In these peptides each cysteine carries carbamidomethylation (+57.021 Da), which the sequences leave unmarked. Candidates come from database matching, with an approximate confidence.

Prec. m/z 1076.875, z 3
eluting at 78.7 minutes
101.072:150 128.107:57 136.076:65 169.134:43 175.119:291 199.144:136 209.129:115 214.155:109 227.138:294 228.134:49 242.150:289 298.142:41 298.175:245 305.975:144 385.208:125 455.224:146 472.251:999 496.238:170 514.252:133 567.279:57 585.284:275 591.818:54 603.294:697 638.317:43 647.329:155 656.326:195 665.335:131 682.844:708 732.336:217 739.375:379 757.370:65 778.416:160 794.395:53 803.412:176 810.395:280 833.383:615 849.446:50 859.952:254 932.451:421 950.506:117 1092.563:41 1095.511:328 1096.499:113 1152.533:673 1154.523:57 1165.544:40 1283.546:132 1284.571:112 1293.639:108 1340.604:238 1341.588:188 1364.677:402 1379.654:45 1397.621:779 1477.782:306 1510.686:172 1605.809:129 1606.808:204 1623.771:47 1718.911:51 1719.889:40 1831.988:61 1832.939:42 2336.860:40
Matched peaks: imm. Q at 101.072 | a1 at 128.107 | imm. Y at 136.076 | y1 at 175.119 | a2 at 199.144 | b2-H2O at 209.129 | IQ-CO internal at 214.155 | b2 at 227.138 | LGG internal at 228.134 | IQ internal at 242.150 | PAE internal at 298.142 | b3 at 298.175 | b4 at 385.208 | y4-NH3 at 455.224 | y4 at 472.251 | b5-H2O at 496.238 | b5 at 514.252 | b6-H2O at 567.279 | b6 at 585.284 | y5 at 603.294 | b7-H2O at 638.317 | b13^2+ at 647.329 | b7 at 656.326 | b14^2+ at 682.844 | y6 at 732.336 | b15^2+ at 739.375 | b8 at 757.370 | b16-H2O^2+ at 794.395 | b16^2+ at 803.412 | b9-H2O at 810.395 | y7 at 833.383 | b17^2+ at 859.952 | y8 at 932.451 | y9 at 1095.511 | y10 at 1152.533 | b13 at 1293.639 | y12 at 1340.604 | b14 at 1364.677 | y13 at 1397.621 | b15 at 1477.782 | y14 at 1510.686 | b16 at 1605.809 | b16 isotope at 1606.808 | y15 at 1623.771 | b17 at 1718.911 | b18 at 1831.988
ID: [Acetyl]-LAASEAATAISHQAIQILGGMGYVTEMPAER 60%

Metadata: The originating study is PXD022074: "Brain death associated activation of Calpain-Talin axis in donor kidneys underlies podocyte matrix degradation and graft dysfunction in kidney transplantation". The biological material was derived from Homo sapiens. Sample details: run type: fraction series; material: kidney cortex biopsy, pooled; fraction: gel slice 16. The protease here was trypsin. The peptides were measured on Q Exactive HF.